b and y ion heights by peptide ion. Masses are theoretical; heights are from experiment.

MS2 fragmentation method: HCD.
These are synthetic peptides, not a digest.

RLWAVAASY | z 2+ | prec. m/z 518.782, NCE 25
• mz 182.081 intensity 72.0 [y1+]
• mz 269.113 intensity 87.0 [y2+]
• mz 270.192 intensity 1.0 [b2+]
• mz 313.692 intensity 3.0 [b5++]
• mz 340.150 intensity 7.0 [y3+]
• mz 349.211 intensity 16.0 [b6++]
• mz 384.729 intensity 15.0 [b7++]
• mz 411.187 intensity 6.0 [y4+]
• mz 428.245 intensity 10.0 [b8++]
• mz 456.272 intensity 2.0 [b3+]
• mz 527.309 intensity 7.0 [b4+]
• mz 626.377 intensity 42.0 [b5+]
• mz 697.414 intensity 53.0 [b6+]
• mz 768.452 intensity 100.0 [b7+]
• mz 855.484 intensity 63.0 [b8+]

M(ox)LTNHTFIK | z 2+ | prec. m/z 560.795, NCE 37
• mz 147.113 intensity 100.0 [y1+]
• mz 260.197 intensity 39.0 [y2+]
• mz 261.127 intensity 36.0 [b2+]
• mz 307.142 intensity 3.0 [b5++]
• mz 323.190 intensity 4.0 [y5++]
• mz 357.666 intensity 6.0 [b6++]
• mz 362.174 intensity 7.0 [b3+]
• mz 380.211 intensity 3.0 [y6++]
• mz 407.265 intensity 23.0 [y3+]
• mz 430.735 intensity 10.0 [y7++]
• mz 476.217 intensity 4.0 [b4+]
• mz 487.277 intensity 9.0 [y8++]
• mz 508.313 intensity 36.0 [y4+]
• mz 613.276 intensity 13.0 [b5+]
• mz 645.372 intensity 26.0 [y5+]
• mz 759.415 intensity 25.0 [y6+]
• mz 860.462 intensity 55.0 [y7+]
• mz 973.547 intensity 10.0 [y8+]

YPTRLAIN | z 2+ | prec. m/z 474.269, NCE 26
• mz 133.061 intensity 58.0 [y1+]
• mz 246.145 intensity 14.0 [y2+]
• mz 261.123 intensity 10.0 [b2+]
• mz 351.700 intensity 18.0 [b6++]
• mz 392.737 intensity 100.0 [y7++]
• mz 408.242 intensity 14.0 [b7++]
• mz 518.272 intensity 4.0 [b4+]
• mz 586.367 intensity 4.0 [y5+]
• mz 631.356 intensity 4.0 [b5+]
• mz 687.415 intensity 44.0 [y6+]
• mz 702.393 intensity 49.0 [b6+]
• mz 784.468 intensity 59.0 [y7+]
• mz 815.477 intensity 63.0 [b7+]

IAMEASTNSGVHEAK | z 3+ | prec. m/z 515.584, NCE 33
• mz 147.113 intensity 6.0 [y1+]
• mz 185.128 intensity 19.0 [b2+]
• mz 218.150 intensity 7.0 [y2+]
• mz 316.169 intensity 1.0 [b3+]
• mz 347.193 intensity 3.0 [y3+]
• mz 421.212 intensity 2.0 [y8++]
• mz 471.736 intensity 4.0 [y9++]
• mz 484.251 intensity 10.0 [y4+]
• mz 515.252 intensity 100.0 [y10++]
• mz 550.770 intensity 10.0 [y11++]
• mz 583.320 intensity 1.0 [y5+]
• mz 615.291 intensity 6.0 [y12++]
• mz 640.341 intensity 6.0 [y6+]
• mz 680.812 intensity 6.0 [y13++]
• mz 716.330 intensity 5.0 [y14++]
• mz 727.373 intensity 8.0 [y7+]
• mz 841.416 intensity 8.0 [y8+]
• mz 942.464 intensity 7.0 [y9+]
• mz 1029.496 intensity 9.0 [y10+]
• mz 1100.533 intensity 8.0 [y11+]
• mz 1229.576 intensity 3.0 [y12+]

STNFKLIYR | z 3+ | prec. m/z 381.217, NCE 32
• mz 175.119 intensity 33.0 [y1+]
• mz 189.087 intensity 9.0 [b2+]
• mz 303.130 intensity 2.0 [b3+]
• mz 338.182 intensity 42.0 [y2+]
• mz 346.726 intensity 10.0 [y5++]
• mz 420.261 intensity 7.0 [y6++]
• mz 450.198 intensity 2.0 [b4+]
• mz 451.266 intensity 62.0 [y3+]
• mz 477.282 intensity 4.0 [y7++]
• mz 527.806 intensity 4.0 [y8++]
• mz 564.350 intensity 100.0 [y4+]
• mz 691.377 intensity 2.0 [b6+]
• mz 692.445 intensity 54.0 [y5+]
• mz 839.514 intensity 17.0 [y6+]
• mz 953.557 intensity 1.0 [y7+]

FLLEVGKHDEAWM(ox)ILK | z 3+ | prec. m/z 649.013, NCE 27
• mz 147.113 intensity 4.0 [y1+]
• mz 260.197 intensity 3.0 [y2+]
• mz 261.160 intensity 42.0 [b2+]
• mz 373.281 intensity 2.0 [y3+]
• mz 374.244 intensity 5.0 [b3+]
• mz 503.286 intensity 3.0 [b4+]
• mz 520.282 intensity 3.0 [b9++]
• mz 579.784 intensity 5.0 [y9++]
• mz 584.803 intensity 2.0 [b10++]
• mz 602.355 intensity 1.0 [b5+]
• mz 643.832 intensity 2.0 [y10++]
• mz 672.342 intensity 15.0 [y11++]
• mz 706.396 intensity 2.0 [y5+]
• mz 721.877 intensity 20.0 [y12++]
• mz 786.398 intensity 33.0 [y13++]
• mz 842.940 intensity 100.0 [y14++]
• mz 899.482 intensity 10.0 [y15++]
• mz 906.475 intensity 3.0 [y7+]
• mz 1021.502 intensity 4.0 [y8+]
• mz 1158.561 intensity 5.0 [y9+]

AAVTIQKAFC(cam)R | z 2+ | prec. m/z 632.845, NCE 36
• mz 143.081 intensity 21.0 [b2+]
• mz 175.119 intensity 27.0 [y1+]
• mz 242.150 intensity 37.0 [b3+]
• mz 335.150 intensity 4.0 [y2+]
• mz 343.198 intensity 33.0 [b4+]
• mz 405.208 intensity 5.0 [y6++]
• mz 461.750 intensity 3.0 [y7++]
• mz 482.218 intensity 17.0 [y3+]
• mz 512.274 intensity 17.0 [y8++]
• mz 553.255 intensity 61.0 [y4+]
• mz 561.808 intensity 5.0 [y9++]
• mz 597.327 intensity 3.0 [y10++]
• mz 681.350 intensity 70.0 [y5+]
• mz 809.409 intensity 100.0 [y6+]
• mz 922.493 intensity 55.0 [y7+]
• mz 1023.540 intensity 77.0 [y8+]
• mz 1122.609 intensity 13.0 [y9+]

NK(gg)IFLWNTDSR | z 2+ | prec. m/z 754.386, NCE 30
• mz 175.119 intensity 3.0 [y1+]
• mz 262.151 intensity 31.0 [y2+]
• mz 357.188 intensity 52.0 [b2+]
• mz 377.178 intensity 4.0 [y3+]
• mz 470.272 intensity 39.0 [b3+]
• mz 478.226 intensity 6.0 [y4+]
• mz 592.269 intensity 23.0 [y5+]
• mz 617.341 intensity 10.0 [b4+]
• mz 697.365 intensity 7.0 [y10++]
• mz 730.425 intensity 8.0 [b5+]
• mz 778.348 intensity 43.0 [y6+]
• mz 891.432 intensity 38.0 [y7+]
• mz 916.504 intensity 4.0 [b6+]
• mz 1038.500 intensity 100.0 [y8+]
• mz 1151.584 intensity 66.0 [y9+]

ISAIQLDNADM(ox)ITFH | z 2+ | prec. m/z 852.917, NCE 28
• mz 156.077 intensity 38.5 [y1+]
• mz 201.123 intensity 14.1 [b2+]
• mz 272.160 intensity 100.0 [b3+]
• mz 303.145 intensity 21.8 [y2+]
• mz 385.245 intensity 43.6 [b4+]
• mz 404.193 intensity 47.4 [y3+]
• mz 513.303 intensity 52.6 [b5+]
• mz 517.277 intensity 15.4 [y4+]
• mz 596.769 intensity 3.8 [y10++]
• mz 626.387 intensity 17.9 [b6+]
• mz 660.798 intensity 23.1 [y11++]
• mz 664.312 intensity 19.2 [y5+]
• mz 717.340 intensity 10.3 [y12++]
• mz 741.414 intensity 7.7 [b7+]
• mz 752.859 intensity 3.8 [y13++]
• mz 779.339 intensity 29.5 [y6+]
• mz 796.375 intensity 5.1 [y14++]
• mz 850.376 intensity 24.4 [y7+]
• mz 855.457 intensity 2.6 [b8+]
• mz 926.494 intensity 3.8 [b9+]
• mz 964.419 intensity 33.3 [y8+]
• mz 1041.521 intensity 2.6 [b10+]
• mz 1079.446 intensity 91.0 [y9+]
• mz 1188.557 intensity 2.6 [b11+]
• mz 1192.530 intensity 88.5 [y10+]
• mz 1301.641 intensity 2.6 [b12+]
• mz 1320.589 intensity 48.7 [y11+]
• mz 1433.673 intensity 6.4 [y12+]
• mz 1504.710 intensity 2.6 [y13+]
• mz 1591.742 intensity 2.6 [y14+]

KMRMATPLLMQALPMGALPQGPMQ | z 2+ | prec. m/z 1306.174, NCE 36
• mz 147.076 intensity 38.0 [y1+]
• mz 278.117 intensity 24.0 [y2+]
• mz 375.170 intensity 42.0 [y3+]
• mz 432.191 intensity 86.0 [y4+]
• mz 560.250 intensity 7.0 [y5+]
• mz 657.302 intensity 100.0 [y6+]
• mz 686.867 intensity 32.0 [b12++]
• mz 743.409 intensity 16.0 [b13++]
• mz 770.387 intensity 8.0 [y7+]
• mz 885.966 intensity 3.0 [b16++]
• mz 921.485 intensity 3.0 [b17++]
• mz 929.506 intensity 4.0 [b8+]
• mz 978.027 intensity 1.0 [b18++]
• mz 1042.590 intensity 4.0 [b9+]
• mz 1126.538 intensity 3.0 [y11+]
• mz 1173.630 intensity 6.0 [b10+]
• mz 1301.689 intensity 3.0 [b11+]
• mz 1372.726 intensity 6.0 [b12+]
• mz 1485.810 intensity 9.0 [b13+]

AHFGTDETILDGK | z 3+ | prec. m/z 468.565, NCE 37
• mz 147.113 intensity 18.0 [y1+]
• mz 204.134 intensity 100.0 [y2+]
• mz 209.103 intensity 86.0 [b2+]
• mz 319.161 intensity 65.0 [y3+]
• mz 356.172 intensity 39.0 [b3+]
• mz 413.193 intensity 9.0 [b4+]
• mz 432.245 intensity 69.0 [y4+]
• mz 514.241 intensity 6.0 [b5+]
• mz 545.329 intensity 24.0 [y5+]
• mz 629.268 intensity 27.0 [b6+]
• mz 646.377 intensity 12.0 [y6+]
• mz 758.310 intensity 11.0 [b7+]
• mz 859.358 intensity 3.0 [b8+]

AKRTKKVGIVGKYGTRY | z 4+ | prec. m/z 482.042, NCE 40
• mz 182.081 intensity 6.0 [y1+]
• mz 200.139 intensity 3.0 [b2+]
• mz 293.195 intensity 4.0 [b5++]
• mz 330.161 intensity 3.0 [y5++]
• mz 338.182 intensity 3.0 [y2+]
• mz 356.240 intensity 6.0 [b3+]
• mz 357.243 intensity 21.0 [b6++]
• mz 394.208 intensity 5.0 [y6++]
• mz 406.777 intensity 16.0 [b7++]
• mz 422.719 intensity 7.0 [y7++]
• mz 435.288 intensity 13.0 [b8++]
• mz 439.230 intensity 7.0 [y3+]
• mz 457.288 intensity 3.0 [b4+]
• mz 472.253 intensity 10.0 [y8++]
• mz 491.830 intensity 22.0 [b9++]
• mz 496.251 intensity 100.0 [y4+]
• mz 541.364 intensity 11.0 [b10++]
• mz 557.306 intensity 9.0 [y10++]
• mz 569.875 intensity 8.0 [b11++]
• mz 585.383 intensity 20.0 [b5+]
• mz 606.840 intensity 3.0 [y11++]
• mz 633.922 intensity 5.0 [b12++]
• mz 659.315 intensity 64.0 [y5+]
• mz 713.478 intensity 9.0 [b6+]
• mz 787.410 intensity 5.0 [y6+]
• mz 812.547 intensity 2.0 [b7+]
• mz 844.431 intensity 21.0 [y7+]
• mz 869.568 intensity 3.0 [b8+]
• mz 943.500 intensity 8.0 [y8+]
• mz 982.652 intensity 2.0 [b9+]
• mz 1113.605 intensity 2.0 [y10+]

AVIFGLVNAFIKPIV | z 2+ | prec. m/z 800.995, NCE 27
• mz 118.086 intensity 2.0 [y1+]
• mz 171.113 intensity 40.0 [b2+]
• mz 231.170 intensity 7.0 [y2+]
• mz 284.197 intensity 62.0 [b3+]
• mz 328.223 intensity 100.0 [y3+]
• mz 431.265 intensity 16.0 [b4+]
• mz 456.318 intensity 97.0 [y4+]
• mz 488.287 intensity 34.0 [b5+]
• mz 569.402 intensity 23.0 [y5+]
• mz 601.371 intensity 39.0 [b6+]
• mz 659.400 intensity 12.0 [y12++]
• mz 685.913 intensity 2.0 [b13++]
• mz 700.439 intensity 19.0 [b7+]
• mz 715.942 intensity 5.0 [y13++]
• mz 716.471 intensity 24.0 [y6+]
• mz 787.508 intensity 15.0 [y7+]
• mz 814.482 intensity 8.0 [b8+]
• mz 885.519 intensity 24.0 [b9+]
• mz 901.551 intensity 51.0 [y8+]
• mz 1000.619 intensity 44.0 [y9+]
• mz 1032.588 intensity 17.0 [b10+]
• mz 1113.703 intensity 12.0 [y10+]
• mz 1145.672 intensity 13.0 [b11+]
• mz 1170.724 intensity 45.0 [y11+]
• mz 1273.767 intensity 4.0 [b12+]
• mz 1317.793 intensity 31.0 [y12+]
• mz 1430.877 intensity 4.0 [y13+]

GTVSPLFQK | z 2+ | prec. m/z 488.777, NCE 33
• mz 147.113 intensity 18.0 [y1+]
• mz 159.076 intensity 23.0 [b2+]
• mz 258.145 intensity 22.0 [b3+]
• mz 275.171 intensity 23.0 [y2+]
• mz 316.692 intensity 35.0 [y5++]
• mz 345.177 intensity 10.0 [b4+]
• mz 360.208 intensity 4.0 [y6++]
• mz 409.742 intensity 9.0 [y7++]
• mz 422.240 intensity 46.0 [y3+]
• mz 535.324 intensity 15.0 [y4+]
• mz 555.314 intensity 8.0 [b6+]
• mz 632.377 intensity 100.0 [y5+]
• mz 702.382 intensity 6.0 [b7+]
• mz 719.409 intensity 100.0 [y6+]
• mz 818.477 intensity 30.0 [y7+]